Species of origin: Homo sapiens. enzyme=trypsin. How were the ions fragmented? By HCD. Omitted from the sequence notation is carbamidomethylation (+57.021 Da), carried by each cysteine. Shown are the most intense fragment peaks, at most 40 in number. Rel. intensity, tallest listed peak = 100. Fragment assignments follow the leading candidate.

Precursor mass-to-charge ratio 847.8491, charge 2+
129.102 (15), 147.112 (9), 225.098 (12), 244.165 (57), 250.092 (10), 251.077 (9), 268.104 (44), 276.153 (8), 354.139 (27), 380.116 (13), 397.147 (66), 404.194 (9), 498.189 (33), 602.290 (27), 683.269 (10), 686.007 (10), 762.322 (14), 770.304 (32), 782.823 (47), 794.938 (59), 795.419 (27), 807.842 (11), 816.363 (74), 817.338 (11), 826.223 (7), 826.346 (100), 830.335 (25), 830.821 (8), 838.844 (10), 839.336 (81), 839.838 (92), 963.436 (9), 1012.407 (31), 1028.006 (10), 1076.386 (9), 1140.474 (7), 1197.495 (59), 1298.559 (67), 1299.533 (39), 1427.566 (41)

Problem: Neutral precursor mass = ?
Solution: Mass (neutral) 1693.684 Da, computed as (m/z − 1.00728) × 2.

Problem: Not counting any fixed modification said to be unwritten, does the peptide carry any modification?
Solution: Yes, the peptide carries carbamylation on the N-terminus.

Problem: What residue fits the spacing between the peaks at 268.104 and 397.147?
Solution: They sit 129.043 apart, and that matches glutamate (E) (residue mass 129.043).

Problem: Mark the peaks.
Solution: {"129.102": "y1-H2O", "147.112": "y1", "244.165": "y2", "250.092": "b2-H2O", "268.104": "b2", "397.147": "b3", "404.194": "y3", "498.189": "b4", "602.290": "y5", "683.269": "b6", "762.322": "y6", "782.823": "y13++", "838.844": "p-H2O++", "839.336": "p-NH3++", "839.838": "p-NH3++ isotope", "1012.407": "y8", "1076.386": "b9-NH3", "1140.474": "y9", "1197.495": "y10", "1298.559": "y11", "1427.566": "y12"}

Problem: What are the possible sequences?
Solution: [Carbamyl]-SHETGQYSCPTCPK (near certain)

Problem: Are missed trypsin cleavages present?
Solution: None.

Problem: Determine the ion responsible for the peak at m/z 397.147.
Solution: m/z 397.147, ion b3, the first 3 residues (SHE), charge 1+.

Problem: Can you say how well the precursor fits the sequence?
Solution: Compared with the calculated m/z (847.8485), the error amounts to +0.7 ppm.